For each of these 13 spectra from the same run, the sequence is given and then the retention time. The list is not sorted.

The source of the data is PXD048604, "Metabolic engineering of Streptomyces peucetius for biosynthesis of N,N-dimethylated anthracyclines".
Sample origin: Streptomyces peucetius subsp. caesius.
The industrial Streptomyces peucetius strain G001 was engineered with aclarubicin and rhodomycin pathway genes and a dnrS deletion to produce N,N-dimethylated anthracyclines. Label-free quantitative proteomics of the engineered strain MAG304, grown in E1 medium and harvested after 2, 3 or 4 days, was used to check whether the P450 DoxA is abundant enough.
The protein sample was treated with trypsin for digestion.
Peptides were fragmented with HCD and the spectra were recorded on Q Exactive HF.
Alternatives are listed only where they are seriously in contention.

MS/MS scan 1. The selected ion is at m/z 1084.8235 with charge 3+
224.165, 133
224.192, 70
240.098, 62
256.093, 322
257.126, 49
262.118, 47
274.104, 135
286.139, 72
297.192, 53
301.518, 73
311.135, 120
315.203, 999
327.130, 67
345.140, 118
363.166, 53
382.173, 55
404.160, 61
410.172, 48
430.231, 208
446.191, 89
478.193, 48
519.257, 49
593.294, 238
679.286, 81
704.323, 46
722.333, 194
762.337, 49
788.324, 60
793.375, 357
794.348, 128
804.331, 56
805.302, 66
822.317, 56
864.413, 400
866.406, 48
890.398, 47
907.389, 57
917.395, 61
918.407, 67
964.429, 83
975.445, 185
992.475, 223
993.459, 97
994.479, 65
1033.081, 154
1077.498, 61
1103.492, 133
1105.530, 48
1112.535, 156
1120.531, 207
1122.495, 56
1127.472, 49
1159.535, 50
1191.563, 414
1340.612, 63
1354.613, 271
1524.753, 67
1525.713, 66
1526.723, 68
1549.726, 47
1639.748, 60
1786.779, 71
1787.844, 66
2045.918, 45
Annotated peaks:
b3-H2O 256.093
QQ internal 257.126
NF internal 262.118
b3 274.104
DGL internal 286.139
y3-H2O 297.192
y3 315.203
b4-H2O 327.130
b4 345.140
YAQ internal 363.166
C(cam)DK internal 404.160
y4 430.231
b5 446.191
TDNF internal 478.193
DKQF internal 519.257
y5 593.294
y6-H2O 704.323
y6 722.333
y7 793.375
b8-H2O 804.331
b8-NH3 805.302
b8 822.317
y8 864.413
b9-H2O 917.395
b9-H2O iso1 918.407
y9-NH3 975.445
y9 992.475
y10-NH3 1103.492
y10 1120.531
b20-NH3 2+ 1122.495
y20 2+ 1159.535
y11 1191.563
y12 1354.613
y14 1524.753
y15 1639.748
Ranked matches:
1. DTGATDNFIC(cam)DKQFDGLYAQQAAEYDPAK (0.99)
tR = 52.6 min

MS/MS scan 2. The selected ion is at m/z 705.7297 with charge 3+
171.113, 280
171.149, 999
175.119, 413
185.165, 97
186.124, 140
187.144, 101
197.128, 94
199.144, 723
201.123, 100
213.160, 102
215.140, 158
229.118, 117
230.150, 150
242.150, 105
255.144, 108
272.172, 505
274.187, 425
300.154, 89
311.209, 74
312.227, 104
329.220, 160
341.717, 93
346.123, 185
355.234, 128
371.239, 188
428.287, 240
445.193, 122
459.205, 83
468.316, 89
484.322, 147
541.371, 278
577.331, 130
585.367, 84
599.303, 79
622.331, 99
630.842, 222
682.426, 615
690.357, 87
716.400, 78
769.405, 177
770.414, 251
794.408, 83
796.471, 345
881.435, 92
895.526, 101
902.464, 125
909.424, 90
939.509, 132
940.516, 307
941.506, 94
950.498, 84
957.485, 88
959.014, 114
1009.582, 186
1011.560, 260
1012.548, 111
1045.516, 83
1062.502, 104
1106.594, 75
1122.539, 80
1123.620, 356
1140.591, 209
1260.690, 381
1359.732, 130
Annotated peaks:
a2 171.149
y1 175.119
VI-CO internal 185.165
y3 2+ 186.124
IT-CO internal 187.144
VP internal 197.128
b2 199.144
VI internal 213.160
IT internal 215.140
y2-NH3 255.144
y2 272.172
b3 312.227
y6 2+ 341.717
TED internal 346.123
y3 371.239
TEDV internal 445.193
ITED internal 459.205
y4 484.322
y5 585.367
y11-NH3 2+ 622.331
y11 2+ 630.842
y6 682.426
y7 796.471
y8 895.526
y16 2+ 902.464
y17-NH3 2+ 950.498
y17 2+ 959.014
y9 1009.582
b10 1106.594
y10 1123.620
y11 1260.690
y12 1359.732
Ranked matches:
1. VVITEDVVHNNVNPTLVPR (0.90)
tR = 44.9 min

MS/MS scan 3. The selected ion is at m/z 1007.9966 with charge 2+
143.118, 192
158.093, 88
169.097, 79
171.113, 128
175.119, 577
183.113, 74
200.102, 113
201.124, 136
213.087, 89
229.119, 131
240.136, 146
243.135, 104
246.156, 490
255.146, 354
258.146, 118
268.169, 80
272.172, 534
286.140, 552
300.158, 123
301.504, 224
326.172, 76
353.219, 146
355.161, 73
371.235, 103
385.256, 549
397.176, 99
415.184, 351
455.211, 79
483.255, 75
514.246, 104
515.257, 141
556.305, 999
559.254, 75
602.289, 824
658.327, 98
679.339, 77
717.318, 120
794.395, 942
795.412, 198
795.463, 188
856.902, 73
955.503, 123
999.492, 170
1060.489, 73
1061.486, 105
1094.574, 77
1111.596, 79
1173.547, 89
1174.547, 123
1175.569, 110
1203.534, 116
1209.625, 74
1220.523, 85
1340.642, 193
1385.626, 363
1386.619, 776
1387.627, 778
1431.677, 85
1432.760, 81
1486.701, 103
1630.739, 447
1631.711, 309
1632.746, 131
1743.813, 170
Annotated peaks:
GL-CO internal 143.118
y1-NH3 158.093
PA internal 169.097
GL internal 171.113
y1 175.119
b3 200.102
IE internal 243.135
y2-NH3 255.146
y2 272.172
y3 385.256
y9 2+ 556.305
b6 559.254
b7 658.327
y11 2+ 679.339
y13 2+ 794.395
y7 795.463
y8 955.503
precursor-NH3 2+ 999.492
b10 1060.489
y9-NH3 1094.574
y9 1111.596
b11 1220.523
y11-NH3 1340.642
b15 1630.739
b16 1743.813
Ranked matches:
1. AAGLDMVMDRC(cam)PAIEIPR (0.99)
Probably mixed in: IDGIEVPDIEVDDPSGDAR (2+, m/z 1006.48): b2 229.119, y2 246.156, b3 286.140, y6 602.289, y7 717.318, y13 1385.626
tR = 53.6 min

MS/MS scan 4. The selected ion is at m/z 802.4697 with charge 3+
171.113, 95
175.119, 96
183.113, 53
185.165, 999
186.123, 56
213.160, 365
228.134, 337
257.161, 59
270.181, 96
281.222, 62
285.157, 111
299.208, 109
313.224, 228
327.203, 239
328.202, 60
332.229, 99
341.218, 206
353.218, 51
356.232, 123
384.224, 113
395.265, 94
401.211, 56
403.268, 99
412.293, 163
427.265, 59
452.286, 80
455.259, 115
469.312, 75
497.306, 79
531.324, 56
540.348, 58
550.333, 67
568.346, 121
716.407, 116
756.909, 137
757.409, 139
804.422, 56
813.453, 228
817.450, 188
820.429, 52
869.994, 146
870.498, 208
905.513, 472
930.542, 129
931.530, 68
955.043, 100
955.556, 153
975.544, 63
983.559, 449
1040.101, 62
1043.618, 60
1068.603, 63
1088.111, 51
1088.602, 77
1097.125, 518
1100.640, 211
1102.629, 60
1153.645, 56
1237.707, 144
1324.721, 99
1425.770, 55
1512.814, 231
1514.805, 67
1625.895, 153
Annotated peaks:
LG internal 171.113
a2 185.165
GK internal 186.123
b2 213.160
LGG internal 228.134
AGK internal 257.161
b3 270.181
GGLG internal 285.157
a4 299.208
b4 327.203
y3 332.229
LGGL internal 341.218
y4 403.268
a6 469.312
b6 497.306
y5 531.324
y7 716.407
y15 2+ 756.909
y15 2+ iso1 757.409
y16 2+ 813.453
y8 817.450
y17 2+ 869.994
y17 2+ iso1 870.498
y18 2+ 905.513
y9 930.542
y19 2+ 955.043
y20 2+ 983.559
y21 2+ 1040.101
y10 1043.618
y22 2+ 1068.603
y23-H2O 2+ 1088.111
y23-NH3 2+ 1088.602
y23 2+ 1097.125
y11 1100.640
y12 1237.707
y13 1324.721
y14 1425.770
y15 1512.814
y16 1625.895
Ranked matches:
1. VLGGLGVAIISTSHGLLTGQQAGKK (0.99)
tR = 58.2 min

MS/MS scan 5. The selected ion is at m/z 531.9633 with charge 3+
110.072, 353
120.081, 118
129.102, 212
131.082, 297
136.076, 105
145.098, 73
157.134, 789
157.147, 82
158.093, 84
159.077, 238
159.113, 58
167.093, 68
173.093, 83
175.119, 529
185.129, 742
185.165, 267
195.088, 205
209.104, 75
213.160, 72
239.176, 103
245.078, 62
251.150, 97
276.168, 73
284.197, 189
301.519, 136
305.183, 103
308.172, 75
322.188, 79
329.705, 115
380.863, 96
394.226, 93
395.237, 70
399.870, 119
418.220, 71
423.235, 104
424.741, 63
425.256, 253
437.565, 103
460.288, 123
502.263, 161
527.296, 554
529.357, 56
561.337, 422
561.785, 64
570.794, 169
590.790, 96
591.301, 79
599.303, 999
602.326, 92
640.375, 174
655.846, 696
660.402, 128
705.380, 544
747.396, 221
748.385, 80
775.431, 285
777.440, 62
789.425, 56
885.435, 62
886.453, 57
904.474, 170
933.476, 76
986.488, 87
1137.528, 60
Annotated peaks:
imm(H) 110.072
a2 157.134
y1-NH3 158.093
GH-CO internal 167.093
y1 175.119
b2 185.129
LV-CO internal 185.165
GH internal 195.088
LV internal 213.160
DE internal 245.078
b3 284.197
IGH internal 308.172
y5 2+ 329.705
y6 2+ 394.226
y11 3+ 437.565
y8 2+ 502.263
y4 529.357
y9-H2O 2+ 561.785
y9 2+ 570.794
y10-NH3 2+ 590.790
y10 2+ 599.303
y11 2+ 655.846
y12 2+ 705.380
b8-H2O 789.425
y8-NH3 986.488
Ranked matches:
1. ALVIGHTDEERVVR (0.99)
Probably mixed in: SAEDVTALTR (2+, m/z 531.78): b2 159.077, y2 276.168, y4 460.288, y5 561.337, y6 660.402, y7 775.431, y8 904.474
tR = 29.9 min

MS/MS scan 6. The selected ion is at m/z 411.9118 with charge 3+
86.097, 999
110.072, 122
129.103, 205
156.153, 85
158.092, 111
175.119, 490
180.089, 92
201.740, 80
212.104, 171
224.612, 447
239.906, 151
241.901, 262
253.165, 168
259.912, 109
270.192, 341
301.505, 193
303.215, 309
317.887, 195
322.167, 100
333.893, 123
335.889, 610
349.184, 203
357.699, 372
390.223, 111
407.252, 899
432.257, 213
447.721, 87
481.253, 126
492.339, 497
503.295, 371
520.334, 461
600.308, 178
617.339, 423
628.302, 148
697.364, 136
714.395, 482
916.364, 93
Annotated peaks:
imm(L/I) 86.097
imm(H) 110.072
y1-NH3 158.092
y1 175.119
PN internal 212.104
b2-NH3 253.165
b2 270.192
y2 303.215
y6-NH3 2+ 349.184
y6 2+ 357.699
b3-NH3 390.223
b3 407.252
y3 432.257
a4 492.339
y4 503.295
b4 520.334
y5-NH3 600.308
y5 617.339
y6-NH3 697.364
y6 714.395
Ranked matches:
1. LRHIPNAEKR (0.99)
tR = 16.4 min

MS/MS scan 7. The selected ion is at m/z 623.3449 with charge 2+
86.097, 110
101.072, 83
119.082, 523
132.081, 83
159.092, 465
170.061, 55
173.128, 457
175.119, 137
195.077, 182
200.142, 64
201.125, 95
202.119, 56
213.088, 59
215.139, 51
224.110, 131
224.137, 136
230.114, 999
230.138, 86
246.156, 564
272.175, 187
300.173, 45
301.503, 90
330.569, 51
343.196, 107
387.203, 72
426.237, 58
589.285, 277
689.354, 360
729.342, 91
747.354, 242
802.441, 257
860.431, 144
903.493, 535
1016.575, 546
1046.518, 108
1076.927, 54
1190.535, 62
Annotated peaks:
imm(L/I) 86.097
imm(Q) 101.072
y1 175.119
a2 202.119
b2-NH3 213.088
LT internal 215.139
b2 230.114
y2 246.156
b3 343.196
b4-H2O 426.237
y6 689.354
y7 802.441
y8 903.493
y9 1016.575
Ranked matches:
1. TQLTLSQIDAR (0.99)
Probably mixed in: TVWLGTPDTEK (2+, m/z 623.82): b2 201.125, b3 387.203, y5 589.285, y7 747.354, y8 860.431, y9 1046.518
tR = 39.1 min

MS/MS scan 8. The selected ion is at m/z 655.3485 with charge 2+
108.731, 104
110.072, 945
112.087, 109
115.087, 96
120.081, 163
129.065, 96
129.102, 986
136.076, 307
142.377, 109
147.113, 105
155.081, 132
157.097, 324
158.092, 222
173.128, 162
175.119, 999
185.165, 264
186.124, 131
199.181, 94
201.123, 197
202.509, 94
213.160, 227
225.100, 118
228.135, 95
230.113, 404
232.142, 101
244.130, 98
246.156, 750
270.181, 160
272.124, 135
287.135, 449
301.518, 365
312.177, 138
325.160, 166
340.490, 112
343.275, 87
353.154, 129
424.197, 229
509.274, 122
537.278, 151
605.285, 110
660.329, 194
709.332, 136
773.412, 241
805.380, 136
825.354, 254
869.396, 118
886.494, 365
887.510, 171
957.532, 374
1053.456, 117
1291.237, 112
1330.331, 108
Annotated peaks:
imm(H) 110.072
imm(R-NH3) 112.087
b2 129.065
y1-NH3 158.092
y1 175.119
y2 246.156
a4 325.160
b4 353.154
b5 424.197
b6 537.278
y6 660.329
y7 773.412
y8 886.494
y9 957.532
Ranked matches:
1. GASHALLVEADAR (0.99)
tR = 30.3 min

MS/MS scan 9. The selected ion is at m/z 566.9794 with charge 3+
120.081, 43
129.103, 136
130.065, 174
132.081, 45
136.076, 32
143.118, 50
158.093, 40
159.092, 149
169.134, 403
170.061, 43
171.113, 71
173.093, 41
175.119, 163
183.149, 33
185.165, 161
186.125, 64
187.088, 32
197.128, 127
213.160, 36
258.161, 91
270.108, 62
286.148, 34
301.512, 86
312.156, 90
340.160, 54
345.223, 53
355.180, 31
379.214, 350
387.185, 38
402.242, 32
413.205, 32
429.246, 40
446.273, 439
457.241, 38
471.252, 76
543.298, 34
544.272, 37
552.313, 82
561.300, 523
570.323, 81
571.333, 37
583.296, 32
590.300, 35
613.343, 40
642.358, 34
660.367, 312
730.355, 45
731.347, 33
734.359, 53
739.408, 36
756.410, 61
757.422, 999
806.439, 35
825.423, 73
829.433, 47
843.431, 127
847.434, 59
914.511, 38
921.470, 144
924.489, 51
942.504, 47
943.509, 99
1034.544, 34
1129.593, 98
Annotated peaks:
a2 143.118
y1-NH3 158.093
imm(W) 159.092
VP-CO internal 169.134
b2 171.113
TA internal 173.093
y1 175.119
GK internal 186.125
VP internal 197.128
PVD internal 312.156
y3 345.223
y7 2+ 379.214
VDTA internal 387.185
PVDT internal 413.205
y4-NH3 429.246
y4 446.273
b5 471.252
y5-NH3 544.272
b6-H2O 552.313
y5 561.300
b6 570.323
y6-H2O 642.358
y6 660.367
y7-H2O 739.408
b7 756.410
y7 757.422
b8-H2O 825.423
b8 843.431
a9 914.511
b9-H2O 924.489
b9 942.504
y9 943.509
y10 1129.593
Ranked matches:
1. IGDGKVWSVPVDTAVR (0.99)
tR = 45.0 min

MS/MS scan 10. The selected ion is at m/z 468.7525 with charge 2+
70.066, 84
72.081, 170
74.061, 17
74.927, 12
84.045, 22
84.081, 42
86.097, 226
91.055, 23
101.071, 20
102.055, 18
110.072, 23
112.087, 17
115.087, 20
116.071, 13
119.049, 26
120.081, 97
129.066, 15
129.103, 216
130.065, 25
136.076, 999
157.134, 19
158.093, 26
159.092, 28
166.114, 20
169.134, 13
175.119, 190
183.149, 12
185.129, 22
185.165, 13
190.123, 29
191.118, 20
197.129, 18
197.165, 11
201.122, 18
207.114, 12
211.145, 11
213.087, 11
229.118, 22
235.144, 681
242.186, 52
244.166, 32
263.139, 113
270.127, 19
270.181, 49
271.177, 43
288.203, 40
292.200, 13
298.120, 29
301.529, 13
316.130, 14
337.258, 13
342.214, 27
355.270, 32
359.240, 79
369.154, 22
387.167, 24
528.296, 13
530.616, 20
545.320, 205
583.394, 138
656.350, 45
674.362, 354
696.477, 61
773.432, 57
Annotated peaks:
imm(V) 72.081
imm(E-H2O) 84.045
imm(L/I) 86.097
imm(E) 102.055
imm(R-NH3) 112.087
imm(Y) 136.076
AL-CO internal 157.134
y1-NH3 158.093
imm(W) 159.092
y1 175.119
AL internal 185.129
VE-CO internal 201.122
VE internal 229.118
a2 235.144
b2 263.139
y2-NH3 271.177
y2 288.203
EW-H2O internal 298.120
EW internal 316.130
y3-NH3 342.214
y3 359.240
EWA-H2O internal 369.154
EWA internal 387.167
y4-NH3 528.296
y4 545.320
y5-H2O 656.350
y5 674.362
y6 773.432
Ranked matches:
1. YVEWALR (0.99)
tR = 43.8 min

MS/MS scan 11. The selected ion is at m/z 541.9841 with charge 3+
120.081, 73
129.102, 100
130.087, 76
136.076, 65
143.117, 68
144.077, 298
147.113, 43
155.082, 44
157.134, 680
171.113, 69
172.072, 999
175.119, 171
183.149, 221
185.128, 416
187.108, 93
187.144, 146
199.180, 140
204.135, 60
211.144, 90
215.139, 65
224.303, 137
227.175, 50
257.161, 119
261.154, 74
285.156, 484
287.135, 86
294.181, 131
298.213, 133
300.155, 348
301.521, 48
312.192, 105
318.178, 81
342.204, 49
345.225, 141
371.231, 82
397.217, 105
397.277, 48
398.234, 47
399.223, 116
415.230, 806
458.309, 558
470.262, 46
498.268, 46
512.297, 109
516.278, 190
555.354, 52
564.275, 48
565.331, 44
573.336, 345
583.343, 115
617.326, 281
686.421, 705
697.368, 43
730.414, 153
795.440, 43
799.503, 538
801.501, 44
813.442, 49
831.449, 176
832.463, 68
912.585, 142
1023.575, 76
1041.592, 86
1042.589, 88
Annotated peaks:
y1-H2O 129.102
y1-NH3 130.087
y1 147.113
a2 157.134
GGG internal 172.072
b2 185.128
y2-NH3 187.108
y2 204.135
y3 261.154
PLT-H2O internal 294.181
b3 298.213
LAD internal 300.155
PLT internal 312.192
y4 318.178
LADV internal 399.223
y5 415.230
y6-H2O 498.268
y11-H2O 2+ 512.297
y6 516.278
a6 555.354
b6-H2O 565.331
b6 583.343
y7 617.326
y8 730.414
y9-H2O 813.442
y11-H2O 1023.575
y11 1041.592
y11 iso1 1042.589
Ranked matches:
1. ALLADVPLTLTTPGGGK (0.99)
tR = 58.9 min

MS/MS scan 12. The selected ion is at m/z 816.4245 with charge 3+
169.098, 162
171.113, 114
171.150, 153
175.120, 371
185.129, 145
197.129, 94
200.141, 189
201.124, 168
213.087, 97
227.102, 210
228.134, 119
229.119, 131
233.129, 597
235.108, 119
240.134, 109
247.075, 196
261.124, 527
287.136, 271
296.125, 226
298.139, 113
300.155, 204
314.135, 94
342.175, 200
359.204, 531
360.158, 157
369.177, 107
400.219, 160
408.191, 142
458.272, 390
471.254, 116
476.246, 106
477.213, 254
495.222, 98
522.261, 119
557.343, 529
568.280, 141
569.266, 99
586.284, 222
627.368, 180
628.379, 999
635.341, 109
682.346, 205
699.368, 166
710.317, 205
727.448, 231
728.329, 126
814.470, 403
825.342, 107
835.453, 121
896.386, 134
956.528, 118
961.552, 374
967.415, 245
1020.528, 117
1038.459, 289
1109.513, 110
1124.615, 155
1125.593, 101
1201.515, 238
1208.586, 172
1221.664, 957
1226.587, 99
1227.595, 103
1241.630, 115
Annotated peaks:
VA internal 171.113
y1 175.120
LA internal 185.129
VP internal 197.129
DI-CO internal 201.124
DP internal 213.087
PE internal 227.102
DI internal 229.119
PY-CO internal 233.129
FS internal 235.108
PY internal 261.124
b3 287.136
PES-H2O internal 296.125
LAD internal 300.155
PES internal 314.135
y3-NH3 342.175
y3 359.204
b4 400.219
PYF internal 408.191
y4 458.272
b5 471.254
PYFS internal 495.222
y5 557.343
b6-H2O 568.280
b6 586.284
y6 628.379
b7-NH3 682.346
b7 699.368
y7 727.448
y8 814.470
y9 961.552
b11-H2O 1109.513
y10 1124.615
b12-H2O 1208.586
y11 1221.664
b12 1226.587
b12 iso1 1227.595
Ranked matches:
1. TGQLADIDPESVPYFSVAVVPSR (0.99)
tR = 63.8 min

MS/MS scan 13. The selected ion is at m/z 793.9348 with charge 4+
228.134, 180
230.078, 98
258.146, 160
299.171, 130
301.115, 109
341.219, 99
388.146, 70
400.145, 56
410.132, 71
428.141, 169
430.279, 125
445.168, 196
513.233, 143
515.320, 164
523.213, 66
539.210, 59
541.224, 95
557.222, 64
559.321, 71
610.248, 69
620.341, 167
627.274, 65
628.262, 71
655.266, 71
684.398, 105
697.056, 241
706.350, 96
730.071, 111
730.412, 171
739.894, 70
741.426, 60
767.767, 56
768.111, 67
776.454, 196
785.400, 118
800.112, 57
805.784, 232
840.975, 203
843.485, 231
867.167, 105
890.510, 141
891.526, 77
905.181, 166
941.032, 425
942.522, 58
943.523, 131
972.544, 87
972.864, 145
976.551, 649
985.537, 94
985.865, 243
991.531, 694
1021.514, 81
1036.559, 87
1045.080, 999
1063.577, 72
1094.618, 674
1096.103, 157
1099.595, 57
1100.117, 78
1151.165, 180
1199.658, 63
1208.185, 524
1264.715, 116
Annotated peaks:
IN internal 228.134
DN internal 230.078
b3 258.146
NAI internal 299.171
DNA internal 301.115
INI internal 341.219
SDNA internal 388.146
y4 430.279
b6-NH3 557.222
y5 559.321
y11 2+ 620.341
b7-H2O 627.274
b7-NH3 628.262
y12 2+ 684.398
y19 3+ 697.056
y20 3+ 730.071
y21 3+ 767.767
y14 2+ 776.454
y7 785.400
y22 3+ 805.784
y15 2+ 840.975
y23 3+ 843.485
y24 3+ 867.167
y16 2+ 890.510
y25 3+ 905.181
y17 2+ 941.032
y26 3+ 943.523
y27 3+ 972.544
y18 2+ 976.551
y28 3+ 991.531
y19-NH3 2+ 1036.559
y19 2+ 1045.080
y20 2+ 1094.618
y21 2+ 1151.165
y22-NH3 2+ 1199.658
y22 2+ 1208.185
y23 2+ 1264.715
Ranked matches:
1. SLGSDNAINIVHATVEALKGLQRPEEIAAR (0.99)
tR = 65.3 min